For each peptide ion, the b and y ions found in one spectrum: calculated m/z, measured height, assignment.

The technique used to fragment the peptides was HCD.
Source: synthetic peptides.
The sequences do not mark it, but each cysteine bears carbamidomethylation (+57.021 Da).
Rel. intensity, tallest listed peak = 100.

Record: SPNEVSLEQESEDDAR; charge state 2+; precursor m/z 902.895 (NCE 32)
175.1190 8 y1
185.0921 16 b2
246.1561 52 y2
299.1350 10 b3
361.1830 17 y3
428.1776 67 b4
476.2100 8 y4
527.2460 25 b5
596.2598 6 y10(2+)
605.2526 4 y5
614.2780 6 b6
692.2845 22 y6
727.3621 2 b7
821.3271 16 y7
856.4047 3 b8
859.3792 4 y15(2+)
949.3857 27 y8
984.4633 1 b9
1078.4283 42 y9
1113.5059 1 b10
1191.5125 29 y10
1278.5444 100 y11
1377.6128 31 y12
1506.6554 10 y13
1559.6344 1 b14
1620.6984 9 y14

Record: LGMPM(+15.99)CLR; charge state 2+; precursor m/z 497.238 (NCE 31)
171.1128 12 b2
175.1190 9 y1
288.2030 1 y2
298.1382 1 y4(2+)
302.1533 1 b3
346.6646 100 y5(2+)
412.1848 10 y6(2+)
448.2337 8 y3
595.2690 11 y4
692.3218 79 y5
823.3623 5 y6
880.3838 20 y7

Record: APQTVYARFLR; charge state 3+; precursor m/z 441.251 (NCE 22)
169.0972 12 b2
175.1190 1 y1
296.1899 1 y4(2+)
297.1557 2 b3
331.7085 2 y5(2+)
398.2034 1 b4
413.2401 10 y6(2+)
462.7743 9 y7(2+)
497.2718 1 b5
513.2982 51 y8(2+)
577.3275 100 y9(2+)
625.8538 25 y10(2+)

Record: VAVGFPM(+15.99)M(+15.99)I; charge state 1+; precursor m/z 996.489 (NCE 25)
171.1128 1 b2
279.1373 2 y2
327.2027 1 b4
426.1727 2 y3
474.2711 2 b5
523.2255 100 y4
571.3239 1 b6
670.2939 5 y5
718.3593 2 b7
727.3154 7 y6
826.3838 9 y7
865.3947 3 b8
897.4209 1 y8

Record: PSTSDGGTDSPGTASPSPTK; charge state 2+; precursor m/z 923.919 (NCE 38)
147.1128 16 y1
185.0921 48 b2
248.1605 21 y2
286.1397 11 b3
345.2133 100 y3
373.1718 4 b4
432.2453 24 y4
488.1987 21 b5
529.2980 82 y5
545.2202 2 b6
616.3301 47 y6
687.3672 17 y7
788.4149 9 y8
818.3163 12 b9
845.4363 9 y9
905.3483 5 b10
942.4891 62 y10
1029.5211 27 y11
1144.5481 9 y12
1245.5957 5 y13
1302.6172 6 y14
1359.6387 10 y15
1474.6656 4 y16
1561.6976 3 y17

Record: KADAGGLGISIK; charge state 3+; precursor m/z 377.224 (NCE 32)
147.1128 56 y1
200.1394 3 b2
222.1161 2 b5(2+)
260.1969 25 y2
315.1663 6 b3
347.2289 64 y3
386.2034 10 b4
443.2249 14 b5
460.3130 12 y4
500.2463 78 b6
517.3344 100 y5
613.3304 5 b7
630.4185 5 y6
670.3519 9 b8
687.4399 3 y7

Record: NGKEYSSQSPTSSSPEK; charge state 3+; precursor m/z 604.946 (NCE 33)
147.1128 12 y1
172.0717 3 b2
276.1554 1 y2
300.1666 3 b3
340.1559 4 b6(2+)
373.2082 33 y3
383.6719 4 b7(2+)
416.7060 59 y8(2+)
429.2092 9 b4
447.7012 3 b8(2+)
460.2402 14 y4
491.2173 6 b9(2+)
547.2722 17 y5
590.2675 1 b11(2+)
592.2725 12 b5
634.3043 35 y6
677.2995 1 b13(2+)
679.3046 14 b6
735.3519 40 y7
766.3366 11 b7
832.4047 100 y8
894.3952 8 b8
919.4367 37 y9
981.4272 6 b9
1047.4952 2 y10

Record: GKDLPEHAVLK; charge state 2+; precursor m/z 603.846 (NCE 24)
147.1128 17 y1
186.1237 18 b2
260.1969 15 y2
301.1506 21 b3
414.2347 41 b4
511.2875 14 b5
530.7929 10 b10(2+)
567.3613 9 y5
793.4567 100 y7
906.5407 24 y8
947.4945 14 b9
1021.5677 51 y9
1060.5786 19 b10

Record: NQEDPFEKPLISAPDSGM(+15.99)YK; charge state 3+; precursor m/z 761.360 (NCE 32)
147.1128 6 y1
243.1088 76 b2
310.1761 8 y2
372.1514 22 b3
407.1760 51 y7(2+)
442.6945 3 y8(2+)
457.2115 4 y3
487.1783 19 b4
514.2330 6 y4
543.2485 3 b9(2+)
584.2311 1 b5
599.7906 3 b10(2+)
601.2650 39 y5
647.8210 7 y12(2+)
656.3326 2 b11(2+)
699.8486 1 b12(2+)
711.8685 10 y13(2+)
716.2920 14 y6
776.3898 2 y14(2+)
813.3447 100 y7
849.9240 4 y15(2+)
860.3421 11 b7
884.3818 24 y8
898.4504 34 y16(2+)
955.9639 7 y17(2+)
971.4139 54 y9
1020.4852 17 y18(2+)
1084.4979 15 y10
1084.5144 15 y19(2+)
1085.4899 8 b9
1197.5820 6 y11
1198.5739 8 b10
1294.6348 44 y12
1311.6580 2 b11
1398.6899 1 b12
1422.7297 3 y13
1469.7271 1 b13
1551.7723 1 y14

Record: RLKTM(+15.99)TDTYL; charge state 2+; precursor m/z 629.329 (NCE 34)
132.1019 25 y1
270.1924 24 b2
295.1652 100 y2
374.2127 28 b6(2+)
396.2129 5 y3
398.2874 31 b3
431.7262 95 b7(2+)
482.2500 54 b8(2+)
499.3351 19 b4
563.7817 28 b9(2+)
646.3705 20 b5
747.4182 14 b6
862.4451 83 b7
963.4928 55 b8
1126.5562 17 b9

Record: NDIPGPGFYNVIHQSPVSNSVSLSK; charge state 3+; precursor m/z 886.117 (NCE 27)
230.0771 26 b2
234.1448 1 y2
343.1612 27 b3
434.2609 3 y4
509.2824 1 y10(2+)
651.3097 1 b7
685.3572 2 y13(2+)
821.4363 1 y8
848.4548 1 y16(2+)
929.9865 1 y17(2+)
1003.5208 1 y18(2+)
1017.5575 6 y10
1032.0315 1 y19(2+)
1080.5579 8 y20(2+)
1104.5895 5 y11
1109.0686 8 y21(2+)
1157.5950 100 y22(2+)
1232.6481 2 y12
1369.7070 3 y13

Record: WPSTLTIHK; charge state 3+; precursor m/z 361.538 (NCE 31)
142.5895 2 y2(2+)
147.1128 18 y1
199.1315 2 y3(2+)
249.6554 7 y4(2+)
284.1393 4 b2
284.1717 100 y2
306.1974 1 y5(2+)
356.7213 1 y6(2+)
371.1714 3 b3
397.2558 26 y3
400.2372 2 y7(2+)
448.7636 5 y8(2+)
472.2191 7 b4
498.3035 53 y4
611.3875 14 y5
712.4352 12 y6
799.4672 22 y7

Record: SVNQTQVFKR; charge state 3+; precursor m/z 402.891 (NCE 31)
175.1190 43 y1
187.1077 34 b2
225.6448 3 y3(2+)
275.1790 2 y4(2+)
301.1506 2 b3
303.2139 19 y2
339.2083 4 y5(2+)
389.7321 18 y6(2+)
450.2823 56 y3
453.7614 9 y7(2+)
510.7829 34 y8(2+)
549.3508 55 y4
677.4093 50 y5
757.3839 1 b7
778.4570 100 y6
906.5156 4 y7